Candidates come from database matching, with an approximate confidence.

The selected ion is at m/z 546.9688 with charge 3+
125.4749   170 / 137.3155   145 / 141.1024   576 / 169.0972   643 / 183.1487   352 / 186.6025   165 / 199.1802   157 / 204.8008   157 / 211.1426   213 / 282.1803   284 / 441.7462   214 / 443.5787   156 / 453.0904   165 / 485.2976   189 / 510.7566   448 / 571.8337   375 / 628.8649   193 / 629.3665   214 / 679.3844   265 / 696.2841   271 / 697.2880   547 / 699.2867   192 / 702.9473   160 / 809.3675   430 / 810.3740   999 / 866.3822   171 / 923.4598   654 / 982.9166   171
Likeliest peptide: [Gln->pyro-Glu]-QAVTNPDRTVASIKR [toss-up]
Measured neutral mass: 1637.885 Da
Fragment annotation: 571.8337 y10^2, 628.8649 y11^2, 629.3665 y11^2+i, 679.3844 y12^2

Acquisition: The specimen is from Eubacterium maltosivorans. Conditions of this sample: material: cells; medium: basal medium with 2.5 g/L peptone and 2.5 g/L yeast extract; time: late exponential phase. Peptides were generated by digestion with trypsin. Precursors were fragmented using HCD; instrument: Orbitrap Exploris 480.